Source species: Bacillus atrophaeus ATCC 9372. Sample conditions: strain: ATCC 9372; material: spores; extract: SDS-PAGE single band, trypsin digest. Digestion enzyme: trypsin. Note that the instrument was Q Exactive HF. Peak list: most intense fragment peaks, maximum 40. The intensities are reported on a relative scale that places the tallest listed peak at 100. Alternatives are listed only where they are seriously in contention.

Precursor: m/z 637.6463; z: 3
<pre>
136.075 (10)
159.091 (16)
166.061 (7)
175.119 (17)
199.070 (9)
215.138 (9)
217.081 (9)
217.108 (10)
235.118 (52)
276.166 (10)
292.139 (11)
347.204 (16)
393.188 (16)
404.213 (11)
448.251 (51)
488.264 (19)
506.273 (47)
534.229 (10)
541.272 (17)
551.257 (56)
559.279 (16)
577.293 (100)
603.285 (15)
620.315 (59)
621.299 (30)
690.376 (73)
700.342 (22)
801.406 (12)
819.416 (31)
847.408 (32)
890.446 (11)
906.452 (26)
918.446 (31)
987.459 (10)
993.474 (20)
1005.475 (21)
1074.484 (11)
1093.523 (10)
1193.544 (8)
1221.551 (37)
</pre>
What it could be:
#1 WIRDEFASSEIETATR (confidence 99%)
Elemental formula: C83H127N23O29; Calculated mass: 1909.9170 Da; Mass error: +0.0 ppm; Intensity explained: 58%; Protein: Gluconate kinase (BATR1942_18015, A0ABN3ZFA5); Position in protein: 305-320; Neutral mass: 1909.917 Da; Order taken from the database: W1-E5
Fragment assignments: 159.091 [W immonium], 175.119 [y1], 199.070 [int(SE-H2O)], 217.081 [int(SE)], 276.166 [y2], 347.204 [y3], 448.251 [y4], 559.279 [y5-H2O], 577.293 [y5], 690.376 [y6], 700.342 [b5], 801.406 [y7-H2O], 819.416 [y7], 847.408 [b6], 890.446 [a7], 906.452 [y8], 918.446 [b7], 987.459 [b8-H2O], 993.474 [y9], 1005.475 [b8], 1221.551 [b10]